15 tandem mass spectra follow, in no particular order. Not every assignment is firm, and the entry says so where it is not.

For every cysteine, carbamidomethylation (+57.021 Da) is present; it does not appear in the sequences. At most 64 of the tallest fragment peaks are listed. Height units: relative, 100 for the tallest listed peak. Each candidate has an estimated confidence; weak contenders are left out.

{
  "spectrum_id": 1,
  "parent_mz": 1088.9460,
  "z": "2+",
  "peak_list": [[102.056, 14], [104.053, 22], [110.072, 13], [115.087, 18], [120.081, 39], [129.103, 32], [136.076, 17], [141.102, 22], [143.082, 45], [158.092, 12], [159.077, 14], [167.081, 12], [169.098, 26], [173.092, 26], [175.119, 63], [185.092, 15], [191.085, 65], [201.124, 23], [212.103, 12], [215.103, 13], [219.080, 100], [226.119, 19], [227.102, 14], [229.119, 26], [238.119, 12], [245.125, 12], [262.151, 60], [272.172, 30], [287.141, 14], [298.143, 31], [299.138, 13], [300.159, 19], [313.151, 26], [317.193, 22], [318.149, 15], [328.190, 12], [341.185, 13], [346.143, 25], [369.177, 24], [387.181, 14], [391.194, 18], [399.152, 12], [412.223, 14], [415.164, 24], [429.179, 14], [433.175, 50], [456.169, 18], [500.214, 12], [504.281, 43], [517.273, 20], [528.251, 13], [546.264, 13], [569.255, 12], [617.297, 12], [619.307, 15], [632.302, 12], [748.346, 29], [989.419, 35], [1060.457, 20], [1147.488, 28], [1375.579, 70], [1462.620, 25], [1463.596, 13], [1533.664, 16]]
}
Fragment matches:
175.119 y1 +R
262.151 y2 +S
391.194 y3 +E
504.281 y4 +L
619.307 y5 +D
748.346 y6 +E
219.080 b2 +SM
318.149 b3 +V
433.175 b4 +D
546.264 b5 +L
617.297 b6 +A
158.092 y1-17
245.125 y2-17
989.419 y9-98
1060.457 y10-98
1147.488 y11-98
1375.579 y13-98
1462.620 y14-98
1533.664 y15-98
415.164 b4-18
528.251 b5-18
191.085 a2
159.077 AS internal
167.081 SP-18 internal
185.092 SP internal
201.124 DL-28 internal
215.103 VD internal
229.119 DL internal
328.190 VDL internal
346.143 MVD internal
102.056 Imm-E
104.053 Imm-M
Best hit: SMVDLASPMSAGS[Phospho]DEDLESR
Assignment confidence: 99%
Calculated mass: 2175.8701 Da | Cleavages seen: 11 of 19 | Protein: Uncharacterized protein (NCU01908, Q7SH98) | Position in protein: 863-882 | Organism: Neurospora crassa

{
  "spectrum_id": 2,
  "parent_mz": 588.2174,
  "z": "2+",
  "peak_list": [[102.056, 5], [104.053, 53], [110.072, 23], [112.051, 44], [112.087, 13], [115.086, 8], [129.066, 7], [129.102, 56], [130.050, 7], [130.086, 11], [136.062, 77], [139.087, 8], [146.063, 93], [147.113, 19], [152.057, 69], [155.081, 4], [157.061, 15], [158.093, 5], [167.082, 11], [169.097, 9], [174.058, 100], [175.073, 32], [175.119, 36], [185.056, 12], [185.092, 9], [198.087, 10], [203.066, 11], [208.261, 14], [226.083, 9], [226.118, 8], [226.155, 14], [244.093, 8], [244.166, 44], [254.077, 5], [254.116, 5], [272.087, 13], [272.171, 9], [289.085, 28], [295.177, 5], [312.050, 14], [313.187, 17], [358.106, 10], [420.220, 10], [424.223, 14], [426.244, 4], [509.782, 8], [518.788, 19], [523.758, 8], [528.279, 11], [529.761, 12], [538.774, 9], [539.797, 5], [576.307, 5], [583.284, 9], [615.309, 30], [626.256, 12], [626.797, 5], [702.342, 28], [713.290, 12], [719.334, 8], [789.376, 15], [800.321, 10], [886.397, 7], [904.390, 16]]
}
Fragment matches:
147.113 y1 +K
244.166 y2 +P
626.256 y5 +SQS[Phospho]
713.290 y6 +S
800.321 y7 +S
174.058 b1 +[Acetyl]-M
289.085 b2 +D
129.102 y1-18
130.086 y1-17
226.155 y2-18
313.187 y3-98
528.279 y5-98
615.309 y6-98
702.342 y7-98
789.376 y8-98
358.106 b3-18
146.063 a1
157.061 SS-18 internal
175.073 SS internal
185.056 DS-18 internal
203.066 DS internal
104.053 Imm-M
Best hit: [Acetyl]-MDSSSSQS[Phospho]PK
Assignment confidence: 95%
Calculated mass: 1174.4213 Da | Cleavages seen: 7 of 9 | Protein: S-adenosyl-L-methionine-dependent methyltransferase (NCU04910, Q7S3V7) | Position in protein: 1-10 | Organism: Neurospora crassa

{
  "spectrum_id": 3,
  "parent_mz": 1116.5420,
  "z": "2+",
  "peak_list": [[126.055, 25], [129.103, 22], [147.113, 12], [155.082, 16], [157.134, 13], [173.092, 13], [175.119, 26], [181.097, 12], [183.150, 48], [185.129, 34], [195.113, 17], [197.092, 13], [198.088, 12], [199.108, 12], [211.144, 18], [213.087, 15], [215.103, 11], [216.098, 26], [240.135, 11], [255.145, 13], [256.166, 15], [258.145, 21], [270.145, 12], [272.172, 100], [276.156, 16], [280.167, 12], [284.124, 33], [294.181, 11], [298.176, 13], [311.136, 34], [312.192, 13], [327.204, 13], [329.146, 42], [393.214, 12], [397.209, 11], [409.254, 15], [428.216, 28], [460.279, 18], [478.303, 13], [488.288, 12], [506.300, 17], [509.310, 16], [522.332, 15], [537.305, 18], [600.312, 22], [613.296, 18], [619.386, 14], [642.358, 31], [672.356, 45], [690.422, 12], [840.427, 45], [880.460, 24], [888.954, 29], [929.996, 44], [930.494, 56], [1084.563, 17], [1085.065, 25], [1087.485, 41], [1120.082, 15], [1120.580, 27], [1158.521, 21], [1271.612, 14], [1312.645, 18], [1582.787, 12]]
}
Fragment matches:
147.113 y1 +K
276.156 y2 +E
460.279 y4 +AI
672.356 y6 +PD
215.103 b2 +[Acetyl]-AT
329.146 b3 +N
428.216 b4 +V
613.296 b6 +NA
129.103 y1-18
258.145 y2-18
197.092 b2-18
311.136 b3-18
284.124 PDA internal
397.209 IPDA internal
Best hit: [Acetyl]-ATNVNAEALKES[Phospho]PIPDAIEK
Assignment confidence: 90%
Calculated mass: 2231.0723 Da | Cleavages seen: 8 of 19 | Protein: Tryptophan--tRNA ligase, cytoplasmic (trp-5, Q1K6W9) | Position in protein: 2-21 | Organism: Neurospora crassa

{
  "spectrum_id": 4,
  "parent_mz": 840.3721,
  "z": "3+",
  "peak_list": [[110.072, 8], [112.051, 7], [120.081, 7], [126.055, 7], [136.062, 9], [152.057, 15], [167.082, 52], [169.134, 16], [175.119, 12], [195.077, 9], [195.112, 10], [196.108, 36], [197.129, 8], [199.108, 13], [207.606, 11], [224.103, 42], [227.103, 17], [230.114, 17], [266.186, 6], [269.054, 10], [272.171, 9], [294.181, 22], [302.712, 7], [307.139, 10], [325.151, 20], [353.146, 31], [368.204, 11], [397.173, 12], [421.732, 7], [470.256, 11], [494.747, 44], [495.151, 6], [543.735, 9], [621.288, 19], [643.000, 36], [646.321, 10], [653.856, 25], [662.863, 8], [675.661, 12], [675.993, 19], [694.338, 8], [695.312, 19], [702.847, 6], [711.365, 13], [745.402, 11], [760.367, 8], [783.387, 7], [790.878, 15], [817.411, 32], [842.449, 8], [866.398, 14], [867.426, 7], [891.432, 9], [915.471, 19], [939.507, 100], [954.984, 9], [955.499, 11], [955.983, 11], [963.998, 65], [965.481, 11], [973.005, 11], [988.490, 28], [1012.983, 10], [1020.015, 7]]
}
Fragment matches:
175.119 y1 +R
745.402 y7
842.449 y8 +P
421.732 y8^2
939.507 y9 +P
470.256 y9^2
702.847 y12^2 +QRT[Phospho]
760.367 y13^2 +D
866.398 y15^2 +PD
1012.983 y18^2 +PPV
269.054 b2 +TS[Phospho]
495.151 b4 +PE
653.856 y12-98^2
694.338 y12-17^2
711.365 y13-98^2
817.411 y15-98^2
915.471 y17-98^2
963.998 y18-98^2
397.173 b4-98
294.181 PPV internal
621.288 PPVPDD internal
120.081 Imm-F
Best hit: TS[Phospho]PEPPVPDDQRT[Phospho]PPPPTFAGR
Assignment confidence: 75%
Other contenders: T[Phospho]SPEPPVPDDQRT[Phospho]PPPPTFAGR (15%)
Protein: G/U mismatch-specific DNA glycosylase (NCU02098, Q7SDB2) | Position in protein: 2-23 | Organism: Neurospora crassa

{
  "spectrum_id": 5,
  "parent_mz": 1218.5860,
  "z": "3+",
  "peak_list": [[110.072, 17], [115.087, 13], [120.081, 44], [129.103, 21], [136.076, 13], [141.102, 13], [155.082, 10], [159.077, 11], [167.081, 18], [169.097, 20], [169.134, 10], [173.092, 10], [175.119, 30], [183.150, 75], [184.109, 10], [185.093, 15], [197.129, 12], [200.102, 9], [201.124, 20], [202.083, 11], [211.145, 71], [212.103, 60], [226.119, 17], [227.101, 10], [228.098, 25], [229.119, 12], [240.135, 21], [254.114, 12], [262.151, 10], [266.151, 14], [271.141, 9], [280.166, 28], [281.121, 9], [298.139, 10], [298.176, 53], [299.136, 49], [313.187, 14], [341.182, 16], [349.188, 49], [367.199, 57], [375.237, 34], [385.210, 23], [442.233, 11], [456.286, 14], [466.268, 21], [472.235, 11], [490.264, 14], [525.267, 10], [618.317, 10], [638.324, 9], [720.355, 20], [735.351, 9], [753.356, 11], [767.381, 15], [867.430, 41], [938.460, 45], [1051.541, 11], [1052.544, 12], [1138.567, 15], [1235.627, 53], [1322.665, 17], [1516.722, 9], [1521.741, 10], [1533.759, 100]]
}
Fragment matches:
175.119 y1 +R
262.151 y2 +S
375.237 y3 +L
490.264 y4 +D
720.355 y6 +TE
867.430 y7 +F
938.460 y8 +A
1051.541 y9 +I
1138.567 y10 +S
1235.627 y11 +P
618.317 y11^2
1322.665 y12 +S
1533.759 y14 +PN
767.381 y14^2
159.077 b2 +SA
1516.722 y14-17
228.098 b3-98
341.182 b4-98
442.233 b5-98
280.166 SIP-18 internal
298.176 SIP internal
299.136 PNS internal
385.210 PLSS internal
110.072 Imm-H
120.081 Imm-F
1052.544 y9 iso1
Best hit: SAS[Phospho]LTTMLDVHSNSIPLSSVPNSPSIAFTEDLSR
Assignment confidence: 25%
Other contenders: SASLTT[Phospho]MLDVHSNSIPLSSVPNSPSIAFTEDLSR (20%); SASLTTMLDVHSNS[Phospho]IPLSSVPNSPSIAFTEDLSR (20%); SASLTTMLDVHS[Phospho]NSIPLSSVPNSPSIAFTEDLSR (10%)

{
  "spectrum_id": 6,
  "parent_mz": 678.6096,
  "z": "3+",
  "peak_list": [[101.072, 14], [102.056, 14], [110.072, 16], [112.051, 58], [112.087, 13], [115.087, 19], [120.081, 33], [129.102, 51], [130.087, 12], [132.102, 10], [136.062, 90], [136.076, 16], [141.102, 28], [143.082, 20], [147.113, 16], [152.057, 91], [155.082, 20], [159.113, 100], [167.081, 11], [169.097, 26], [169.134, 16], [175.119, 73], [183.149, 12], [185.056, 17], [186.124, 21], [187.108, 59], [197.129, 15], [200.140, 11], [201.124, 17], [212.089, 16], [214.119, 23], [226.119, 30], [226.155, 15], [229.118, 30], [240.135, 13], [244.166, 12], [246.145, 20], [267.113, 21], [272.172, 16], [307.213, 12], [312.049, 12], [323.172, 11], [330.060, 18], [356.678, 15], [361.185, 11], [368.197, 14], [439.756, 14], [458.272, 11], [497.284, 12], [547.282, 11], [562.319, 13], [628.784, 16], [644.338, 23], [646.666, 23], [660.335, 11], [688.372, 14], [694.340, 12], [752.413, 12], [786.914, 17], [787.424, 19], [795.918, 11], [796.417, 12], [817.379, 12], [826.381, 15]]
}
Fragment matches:
175.119 y1 +R
356.678 y5^2
628.784 y10^2
187.108 b2 +SV
694.340 y5-18
169.097 b2-18
159.113 a2
102.056 Imm-E
110.072 Imm-H
112.087 Imm-R-17
Best hit: SVVS[Phospho]ASS[Phospho]ASDRDHDRER
Assignment confidence: 25%
Other contenders: SVVS[Phospho]AS[Phospho]SASDRDHDRER (25%); SVVSAS[Phospho]S[Phospho]ASDRDHDRER (15%); S[Phospho]VVS[Phospho]ASSASDRDHDRER (10%)

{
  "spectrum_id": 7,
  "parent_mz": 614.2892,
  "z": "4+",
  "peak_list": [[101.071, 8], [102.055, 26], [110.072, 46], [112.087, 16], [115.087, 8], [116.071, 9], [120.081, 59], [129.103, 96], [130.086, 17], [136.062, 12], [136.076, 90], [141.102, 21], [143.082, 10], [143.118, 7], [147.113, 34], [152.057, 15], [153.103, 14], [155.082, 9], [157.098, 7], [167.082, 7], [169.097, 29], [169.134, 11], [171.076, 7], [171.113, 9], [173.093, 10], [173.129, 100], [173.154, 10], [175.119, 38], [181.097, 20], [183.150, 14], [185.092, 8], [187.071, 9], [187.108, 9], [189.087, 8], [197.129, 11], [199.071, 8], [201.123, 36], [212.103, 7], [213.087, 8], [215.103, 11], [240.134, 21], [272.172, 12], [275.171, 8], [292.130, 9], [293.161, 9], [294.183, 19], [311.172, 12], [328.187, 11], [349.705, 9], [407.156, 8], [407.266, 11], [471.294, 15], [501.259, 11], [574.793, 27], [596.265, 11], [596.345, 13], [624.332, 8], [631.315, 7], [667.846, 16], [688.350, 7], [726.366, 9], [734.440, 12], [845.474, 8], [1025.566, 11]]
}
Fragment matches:
175.119 y1 +R
272.172 y2 +P
349.705 y6^2
501.259 y9^2 +SSE
574.793 y10^2 +F
624.332 y11^2 +V
667.846 y12^2 +S
181.097 b2-98
102.055 Imm-E
112.087 Imm-R-17
120.081 Imm-F
Best hit: T[Phospho]PPRDKDTESVFSSEGVNRPR
Assignment confidence: 85%
Calculated mass: 2453.1336 Da | Cleavages seen: 7 of 20 | Protein: Phospholipid-binding protein (NCU02026, Q1K923) | Position in protein: 399-419 | Organism: Neurospora crassa

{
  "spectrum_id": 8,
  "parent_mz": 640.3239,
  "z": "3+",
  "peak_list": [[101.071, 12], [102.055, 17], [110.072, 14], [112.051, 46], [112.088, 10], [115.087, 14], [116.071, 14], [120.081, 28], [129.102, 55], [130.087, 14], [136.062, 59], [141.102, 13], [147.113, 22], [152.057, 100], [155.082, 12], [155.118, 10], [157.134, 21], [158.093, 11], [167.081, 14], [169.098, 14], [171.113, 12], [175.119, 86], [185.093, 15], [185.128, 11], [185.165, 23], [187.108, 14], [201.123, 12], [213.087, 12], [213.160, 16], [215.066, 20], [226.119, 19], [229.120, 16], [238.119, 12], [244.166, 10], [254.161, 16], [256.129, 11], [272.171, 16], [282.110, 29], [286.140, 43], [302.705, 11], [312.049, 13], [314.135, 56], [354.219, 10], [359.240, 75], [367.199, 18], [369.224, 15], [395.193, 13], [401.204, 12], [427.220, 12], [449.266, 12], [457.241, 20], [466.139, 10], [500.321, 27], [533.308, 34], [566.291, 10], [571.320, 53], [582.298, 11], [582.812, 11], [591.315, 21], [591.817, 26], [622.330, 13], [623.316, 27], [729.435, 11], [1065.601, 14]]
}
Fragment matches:
147.113 y1 +K
500.321 y4 +PQK
729.435 y6 +TQ
582.298 y10^2
215.066 b2 +[Acetyl]-GD
314.135 b3 +V
427.220 b4 +L
129.102 y1-18
130.087 y1-17
449.266 y8-98^2
1065.601 y10-98
533.308 y10-98^2
286.140 a3
101.071 Imm-Q
102.055 Imm-E
Best hit: [Acetyl]-GDVLVETPAS[Phospho]VTQPQKK
Assignment confidence: 90%
Other contenders: [Acetyl]-GDVLVETPASVT[Phospho]QPQKK (5%)
Calculated mass: 1917.9449 Da | Cleavages seen: 7 of 16 | Protein: 26S proteasome regulatory subunit 6B homolog (rpt-3, Q7RVB2) | Position in protein: 2-18 | Organism: Neurospora crassa

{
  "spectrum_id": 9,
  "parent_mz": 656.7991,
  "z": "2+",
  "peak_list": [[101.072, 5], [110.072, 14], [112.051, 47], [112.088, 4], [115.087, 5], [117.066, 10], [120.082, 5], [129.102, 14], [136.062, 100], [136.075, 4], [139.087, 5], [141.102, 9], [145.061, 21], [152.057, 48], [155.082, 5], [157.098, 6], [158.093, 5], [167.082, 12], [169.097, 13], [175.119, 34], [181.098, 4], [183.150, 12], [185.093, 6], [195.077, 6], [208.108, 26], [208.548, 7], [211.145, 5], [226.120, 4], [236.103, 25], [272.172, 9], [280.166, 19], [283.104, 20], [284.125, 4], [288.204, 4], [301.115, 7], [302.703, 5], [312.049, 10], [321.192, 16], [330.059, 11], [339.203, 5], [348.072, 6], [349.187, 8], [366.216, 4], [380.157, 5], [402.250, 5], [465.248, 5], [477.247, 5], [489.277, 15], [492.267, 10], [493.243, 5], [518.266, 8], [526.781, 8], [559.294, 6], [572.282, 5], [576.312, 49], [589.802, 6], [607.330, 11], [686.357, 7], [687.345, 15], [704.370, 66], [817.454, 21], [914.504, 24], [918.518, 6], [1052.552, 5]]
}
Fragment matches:
175.119 y1 +R
288.204 y2 +L
402.250 y3 +N
489.277 y4 +S
576.312 y5 +S
704.370 y6 +Q
817.454 y7 +I
914.504 y8 +P
145.061 b2 +SG
158.093 y1-17
686.357 y6-18
687.345 y6-17
492.267 y9-98^2
301.115 b4-98
117.066 a2
339.203 PIQ internal
101.072 Imm-Q
112.088 Imm-R-17
Best hit: SGSS[Phospho]PIQSSNLR
Assignment confidence: 95%
Calculated mass: 1311.5820 Da | Cleavages seen: 9 of 11 | Protein: Stress activated MAP kinase interacting protein Sin1 (NCU00324, Q7RZP0) | Position in protein: 150-161 | Organism: Neurospora crassa

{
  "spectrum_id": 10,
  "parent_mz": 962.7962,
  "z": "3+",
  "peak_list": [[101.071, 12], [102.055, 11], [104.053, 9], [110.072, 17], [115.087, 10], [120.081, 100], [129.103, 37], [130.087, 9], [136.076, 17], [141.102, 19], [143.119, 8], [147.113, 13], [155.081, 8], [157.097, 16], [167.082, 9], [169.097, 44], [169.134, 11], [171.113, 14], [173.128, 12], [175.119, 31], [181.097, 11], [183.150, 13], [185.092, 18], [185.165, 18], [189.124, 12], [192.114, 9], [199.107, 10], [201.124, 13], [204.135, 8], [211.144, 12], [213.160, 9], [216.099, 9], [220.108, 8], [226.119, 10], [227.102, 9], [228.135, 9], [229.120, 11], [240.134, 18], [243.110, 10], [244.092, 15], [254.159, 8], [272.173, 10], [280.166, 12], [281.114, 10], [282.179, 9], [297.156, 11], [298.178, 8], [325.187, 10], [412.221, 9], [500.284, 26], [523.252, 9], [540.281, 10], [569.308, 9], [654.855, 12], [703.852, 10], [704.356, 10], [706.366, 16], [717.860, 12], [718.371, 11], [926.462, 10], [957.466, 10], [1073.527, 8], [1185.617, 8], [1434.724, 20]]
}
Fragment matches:
175.119 y1 +R
500.284 y4 +PVE
185.092 b2 +SP
298.178 b3 +L
412.221 b4 +N
540.281 b5 +Q
926.462 b9
1073.527 b10 +F
569.308 y5-98
706.366 y6-98
717.860 y13-98^2
167.082 b2-18
280.166 b3-18
523.252 b5-17
1434.724 b14-17
157.097 a2
325.187 PLN internal
101.071 Imm-Q
102.055 Imm-E
104.053 Imm-M
110.072 Imm-H
120.081 Imm-F
Best hit: SPLNQVATDFPAIPMSTNVVHS[Phospho]PVER
Assignment confidence: 90%
Calculated mass: 2885.3783 Da | Cleavages seen: 8 of 25 | Protein: Uncharacterized protein (NCU00545, Q7SFA3) | Position in protein: 159-184 | Organism: Neurospora crassa

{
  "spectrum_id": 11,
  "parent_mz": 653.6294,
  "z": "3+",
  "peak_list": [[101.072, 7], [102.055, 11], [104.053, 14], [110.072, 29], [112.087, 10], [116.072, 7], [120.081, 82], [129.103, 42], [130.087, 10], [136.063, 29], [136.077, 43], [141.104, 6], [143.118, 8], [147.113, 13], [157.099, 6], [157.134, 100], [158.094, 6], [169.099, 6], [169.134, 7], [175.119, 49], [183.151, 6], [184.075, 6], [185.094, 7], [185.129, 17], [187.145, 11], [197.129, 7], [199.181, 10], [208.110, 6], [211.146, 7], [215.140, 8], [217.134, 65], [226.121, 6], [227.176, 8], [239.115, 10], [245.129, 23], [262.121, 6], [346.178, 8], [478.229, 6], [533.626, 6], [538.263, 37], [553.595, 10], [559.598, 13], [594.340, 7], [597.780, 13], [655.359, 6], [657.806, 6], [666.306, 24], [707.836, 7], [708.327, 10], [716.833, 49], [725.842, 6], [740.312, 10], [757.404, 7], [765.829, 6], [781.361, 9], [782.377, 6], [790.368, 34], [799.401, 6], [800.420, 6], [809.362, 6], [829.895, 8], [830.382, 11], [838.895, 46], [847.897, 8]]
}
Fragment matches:
175.119 y1 +R
538.263 y4 +FSE
765.829 y12^2
185.129 b2 +AI
158.094 y1-17
597.780 y10-98^2
666.306 y11-98^2
716.833 y12-98^2
790.368 y13-98^2
838.895 y14-98^2
157.134 a2
183.151 IP-28 internal
211.146 IP internal
217.134 PF-28 internal
239.115 TH internal
245.129 PF internal
346.178 PFT internal
101.072 Imm-Q
102.055 Imm-E
110.072 Imm-H
112.087 Imm-R-17
120.081 Imm-F
Best hit: AIPFTHTRQS[Phospho]SDFSER
Assignment confidence: 55%
Other contenders: AIPFTHT[Phospho]RQSSDFSER (20%); AIPFTHTRQSS[Phospho]DFSER (20%)
Protein: Uncharacterized protein (NCU08006, Q7SAN5) | Position in protein: 334-349 | Organism: Neurospora crassa

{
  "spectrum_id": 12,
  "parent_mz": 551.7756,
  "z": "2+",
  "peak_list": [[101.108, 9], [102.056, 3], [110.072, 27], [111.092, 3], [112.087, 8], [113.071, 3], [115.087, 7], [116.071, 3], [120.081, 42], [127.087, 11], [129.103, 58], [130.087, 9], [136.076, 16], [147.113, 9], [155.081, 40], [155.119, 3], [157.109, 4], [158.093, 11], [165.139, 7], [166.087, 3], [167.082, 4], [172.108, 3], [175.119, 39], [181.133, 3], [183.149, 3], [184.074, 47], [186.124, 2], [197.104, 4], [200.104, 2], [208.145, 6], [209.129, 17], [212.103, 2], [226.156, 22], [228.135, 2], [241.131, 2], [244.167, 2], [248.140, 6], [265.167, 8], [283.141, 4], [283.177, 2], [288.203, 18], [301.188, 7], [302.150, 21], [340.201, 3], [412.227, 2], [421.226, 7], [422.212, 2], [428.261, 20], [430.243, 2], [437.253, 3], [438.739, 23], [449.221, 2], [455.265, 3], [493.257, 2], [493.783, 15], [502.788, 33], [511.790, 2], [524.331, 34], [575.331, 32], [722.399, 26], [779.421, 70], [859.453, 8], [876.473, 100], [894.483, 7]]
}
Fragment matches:
175.119 y1 +R
288.203 y2 +L
226.156 b2 +KP
283.177 b3 +G
430.243 b4 +F
157.109 y1-18
158.093 y1-17
428.261 y4-98
575.331 y5-98
722.399 y6-98
779.421 y7-98
876.473 y8-98
438.739 y8-98^2
208.145 b2-18
209.129 b2-17
265.167 b3-18
101.108 a1
502.788 prec-98^2
127.087 PG-28 internal
155.081 PG internal
302.150 PGF internal
449.221 PGFF internal
112.087 Imm-R-17
120.081 Imm-F
Best hit: KPGFFAS[Phospho]LR
Assignment confidence: 99%
Calculated mass: 1101.5372 Da | Cleavages seen: 5 of 8 | Protein: MARVEL domain-containing protein (NCU03735, Q1K7X4) | Position in protein: 195-203 | Organism: Neurospora crassa

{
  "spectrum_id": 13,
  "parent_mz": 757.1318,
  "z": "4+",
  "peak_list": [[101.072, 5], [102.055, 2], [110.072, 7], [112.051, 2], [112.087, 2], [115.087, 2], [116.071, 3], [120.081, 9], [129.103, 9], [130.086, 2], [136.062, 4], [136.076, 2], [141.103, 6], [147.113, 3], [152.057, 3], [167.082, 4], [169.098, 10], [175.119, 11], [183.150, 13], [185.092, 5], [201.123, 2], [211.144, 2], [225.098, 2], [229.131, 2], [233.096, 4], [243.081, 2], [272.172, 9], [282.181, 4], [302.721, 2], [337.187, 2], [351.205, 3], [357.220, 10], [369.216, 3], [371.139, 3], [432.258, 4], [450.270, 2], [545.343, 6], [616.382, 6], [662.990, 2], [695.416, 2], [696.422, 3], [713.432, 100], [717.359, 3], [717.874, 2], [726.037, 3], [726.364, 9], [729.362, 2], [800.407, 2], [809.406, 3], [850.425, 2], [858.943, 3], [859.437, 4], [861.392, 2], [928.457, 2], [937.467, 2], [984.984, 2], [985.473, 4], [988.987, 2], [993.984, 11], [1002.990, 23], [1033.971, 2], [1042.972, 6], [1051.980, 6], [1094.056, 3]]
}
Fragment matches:
175.119 y1 +R
432.258 y4 +SVA
545.343 y5 +L
616.382 y6 +A
713.432 y7 +P
357.220 y7^2
861.392 b7
1051.980 b18^2
229.131 y2-17
695.416 y7-18
243.081 b2-18
371.139 b3-18
717.359 b12-98^2
809.406 b14-98^2
858.943 b15-98^2
1002.990 b18-98^2
1042.972 b18-18^2
102.055 a1
233.096 a2
141.103 PA-28 internal
167.082 PS-18 internal
169.098 PA internal
183.150 PL-28 internal
185.092 PS internal
201.123 LS internal
211.144 PL internal
282.181 IPA internal
369.216 PALS internal
101.072 Imm-Q
110.072 Imm-H
112.087 Imm-R-17
859.437 b15-98^2 iso1
Best hit: EMQQTSRPLS[Phospho]HRPSVSSNPIPALSVAR
Assignment confidence: 35%
Other contenders: EMQQTSRPLSHRPS[Phospho]VSSNPIPALSVAR (35%); EMQQTS[Phospho]RPLSHRPSVSSNPIPALSVAR (5%); EMQQTSRPLSHRPSVS[Phospho]SNPIPALSVAR (5%)
Protein: C2H2-type domain-containing protein (NCU00073, Q7RX77) | Position in protein: 6-32 | Organism: Neurospora crassa

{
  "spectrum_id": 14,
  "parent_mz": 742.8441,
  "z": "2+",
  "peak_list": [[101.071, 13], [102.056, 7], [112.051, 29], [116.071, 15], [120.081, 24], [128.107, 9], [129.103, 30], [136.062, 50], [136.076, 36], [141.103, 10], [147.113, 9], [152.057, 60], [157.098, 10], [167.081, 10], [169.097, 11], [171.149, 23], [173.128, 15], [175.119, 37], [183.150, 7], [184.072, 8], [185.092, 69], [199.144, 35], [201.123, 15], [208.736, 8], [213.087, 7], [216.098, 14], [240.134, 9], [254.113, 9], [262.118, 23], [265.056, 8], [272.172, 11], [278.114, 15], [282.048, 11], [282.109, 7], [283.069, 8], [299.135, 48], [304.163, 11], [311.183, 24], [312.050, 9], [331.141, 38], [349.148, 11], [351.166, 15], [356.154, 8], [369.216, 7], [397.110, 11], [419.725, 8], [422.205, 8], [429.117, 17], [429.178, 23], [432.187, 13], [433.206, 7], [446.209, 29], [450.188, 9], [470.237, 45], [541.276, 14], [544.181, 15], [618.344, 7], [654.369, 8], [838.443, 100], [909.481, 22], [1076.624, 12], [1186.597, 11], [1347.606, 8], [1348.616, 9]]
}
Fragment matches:
175.119 y1 +R
304.163 y2 +E
201.123 b2 +VT
470.237 y4-98
541.276 y5-98
654.369 y6-98
838.443 y8-98
419.725 y8-98^2
909.481 y9-98
1186.597 y12-98
240.134 b3-18
173.128 a2
216.098 TGG internal
278.114 GGY internal
349.148 GGYA internal
369.216 APSI internal
102.056 Imm-E
136.076 Imm-Y
Best hit: VTGGYAPSIAPS[Phospho]ER
Assignment confidence: 99%
Calculated mass: 1483.6708 Da | Cleavages seen: 3 of 13 | Protein: Uncharacterized protein (NCU09370, V5IQW5) | Position in protein: 815-828 | Organism: Neurospora crassa

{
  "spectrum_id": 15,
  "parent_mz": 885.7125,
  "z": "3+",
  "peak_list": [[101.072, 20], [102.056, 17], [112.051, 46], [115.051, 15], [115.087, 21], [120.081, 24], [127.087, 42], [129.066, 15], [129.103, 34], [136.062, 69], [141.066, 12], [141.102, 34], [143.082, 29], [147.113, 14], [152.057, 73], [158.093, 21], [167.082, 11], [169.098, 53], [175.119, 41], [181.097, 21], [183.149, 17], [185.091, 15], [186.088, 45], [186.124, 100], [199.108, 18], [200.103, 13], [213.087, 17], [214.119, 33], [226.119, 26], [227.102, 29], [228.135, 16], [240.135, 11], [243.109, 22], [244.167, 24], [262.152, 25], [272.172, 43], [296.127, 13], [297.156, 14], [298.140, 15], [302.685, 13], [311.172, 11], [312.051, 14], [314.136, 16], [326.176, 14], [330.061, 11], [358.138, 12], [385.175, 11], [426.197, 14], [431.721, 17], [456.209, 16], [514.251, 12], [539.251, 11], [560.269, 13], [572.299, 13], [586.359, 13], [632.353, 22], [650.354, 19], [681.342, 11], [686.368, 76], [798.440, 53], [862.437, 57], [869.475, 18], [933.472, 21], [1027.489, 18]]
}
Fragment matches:
147.113 y1 +K
650.354 y6
862.437 y8 +PD
431.721 y8^2
933.472 y9 +A
186.088 b2 +NA
243.109 b3 +G
358.138 b4 +D
129.103 y1-18
586.359 y6-64
798.440 y8-64
869.475 y9-64
158.093 a2
101.072 Imm-Q
102.056 Imm-E
Best hit: NAGDMS[Phospho]PTEQAAGGQGGLAPDTAAM[Oxidation]LK
Assignment confidence: 85%
Other contenders: NAGDMSPT[Phospho]EQAAGGQGGLAPDTAAM[Oxidation]LK (5%)
Calculated mass: 2654.1353 Da | Cleavages seen: 7 of 26 | Protein: LRR-containing protein second PH domain-containing protein (NCU06181, Q7SBI9) | Position in protein: 1170-1196 | Organism: Neurospora crassa

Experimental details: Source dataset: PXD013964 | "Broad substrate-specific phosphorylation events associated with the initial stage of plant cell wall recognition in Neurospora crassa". The sample was sourced from Neurospora crassa. Protease for the digest: trypsin. Measured on Q Exactive.